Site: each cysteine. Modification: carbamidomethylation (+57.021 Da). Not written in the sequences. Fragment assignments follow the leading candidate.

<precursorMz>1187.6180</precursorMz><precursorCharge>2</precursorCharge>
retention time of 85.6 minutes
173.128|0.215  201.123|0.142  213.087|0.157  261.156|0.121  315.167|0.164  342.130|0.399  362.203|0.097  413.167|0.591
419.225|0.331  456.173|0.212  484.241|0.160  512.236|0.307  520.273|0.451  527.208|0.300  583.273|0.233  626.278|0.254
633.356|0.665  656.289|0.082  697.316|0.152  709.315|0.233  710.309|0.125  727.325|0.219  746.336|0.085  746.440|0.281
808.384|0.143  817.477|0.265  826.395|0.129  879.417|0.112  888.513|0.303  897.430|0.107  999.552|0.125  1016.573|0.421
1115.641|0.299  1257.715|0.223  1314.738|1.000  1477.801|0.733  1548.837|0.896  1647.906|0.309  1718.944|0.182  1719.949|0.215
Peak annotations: 261.16 -> y(3); 362.20 -> y(4); 419.23 -> y(5); 520.27 -> y(6); 633.36 -> y(7); 746.44 -> y(8); 817.48 -> y(9); 888.51 -> y(10); 1016.57 -> y(11); 1115.64 -> y(12); 1257.72 -> y(14); 1314.74 -> y(15); 1477.80 -> y(16); 1548.84 -> y(17); 1647.91 -> y(18); 1718.94 -> y(19); 201.12 -> b(2); 315.17 -> b(3); 656.29 -> b(6); 727.33 -> b(7); 826.40 -> b(8); 897.43 -> b(9); 999.55 -> y(11)-NH3; 709.32 -> b(7)-H2O; 808.38 -> b(8)-H2O; 879.42 -> b(9)-H2O; 173.13 -> a(2); 213.09 -> internal PD; 342.13 -> internal PDE; 413.17 -> internal PDEA; 456.17 -> internal NPDE; 512.24 -> internal PDEAV; 583.27 -> internal PDEAVA; 1719.95 -> y(19) M+1
Peptide call: SINPDEAVAYGAAVQAAILTGTGGK [99%]
Calculated monoisotopic mass: 2373.2176 Da; Error: +1.6 ppm; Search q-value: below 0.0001

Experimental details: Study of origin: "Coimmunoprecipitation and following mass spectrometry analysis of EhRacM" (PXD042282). The origin of the sample is Entamoeba histolytica HM-1:IMSS. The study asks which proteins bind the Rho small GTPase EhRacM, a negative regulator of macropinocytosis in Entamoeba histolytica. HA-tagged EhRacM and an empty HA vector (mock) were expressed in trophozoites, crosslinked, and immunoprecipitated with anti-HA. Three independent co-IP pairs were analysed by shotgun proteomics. Conditions of this sample: strain: HM-1:IMSS; material: trophozoites; genotype: HA-EhRacM overexpression; treatment: DSP crosslinking; medium: BIS medium; extract: anti-HA co-immunoprecipitation eluate. The peptides come from proteins digested with trypsin. MS used: Orbitrap Fusion Lumos.